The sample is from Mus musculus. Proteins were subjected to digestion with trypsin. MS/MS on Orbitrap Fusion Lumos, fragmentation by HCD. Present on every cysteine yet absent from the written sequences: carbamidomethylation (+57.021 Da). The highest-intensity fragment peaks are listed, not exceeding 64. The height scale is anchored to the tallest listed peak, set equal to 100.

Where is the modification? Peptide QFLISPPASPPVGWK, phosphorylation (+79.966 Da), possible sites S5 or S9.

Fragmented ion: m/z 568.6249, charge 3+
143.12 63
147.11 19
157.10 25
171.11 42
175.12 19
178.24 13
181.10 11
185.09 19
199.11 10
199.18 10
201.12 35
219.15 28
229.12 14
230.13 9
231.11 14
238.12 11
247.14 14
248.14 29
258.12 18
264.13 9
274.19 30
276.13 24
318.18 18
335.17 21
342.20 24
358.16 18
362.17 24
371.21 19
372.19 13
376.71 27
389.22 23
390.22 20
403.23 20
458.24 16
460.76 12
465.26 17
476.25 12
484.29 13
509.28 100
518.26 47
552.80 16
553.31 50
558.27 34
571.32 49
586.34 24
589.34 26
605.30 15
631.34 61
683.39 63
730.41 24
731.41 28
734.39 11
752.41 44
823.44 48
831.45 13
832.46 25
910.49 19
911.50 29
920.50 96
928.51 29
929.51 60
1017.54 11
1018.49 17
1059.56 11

It is S9, and not S5, that fits y10++ at 558.27, b5 at 589.34 and y9 at 1018.49. The site is S9, that is, QFLISPPAS[Phospho]PPVGWK.

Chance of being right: 99%
Ions assigned:
y1 147.11
internal VG 157.10
internal SP 185.09
internal IS 201.12
a2 248.14
b2-H2O 258.12
b2 276.13
y6++ 342.20
b3-H2O 371.21
b3-NH3 372.19
y7-H3PO4++ 376.71
b3 389.22
y3 390.22
y9-H3PO4++ 460.76
b4-H2O 484.29
y10-H3PO4++ 509.28
y11-H3PO4++ 552.80
y10++ 558.27
b5-H2O 571.32
y5 586.34
b5 589.34
y6 683.39
y7-H3PO4 752.41
y8-H3PO4 823.44
y9-H3PO4 920.50
y10-H3PO4 1017.54
y9 1018.49
Probably co-isolated: AVFVDLEPTVIDEVR (3+, m/z 567.97): b2 171.11, y1 175.12, y2 274.19, b3 318.18, y3 403.23, y4 518.26, y5 631.34, y6 730.41, y7 831.45, y8 928.51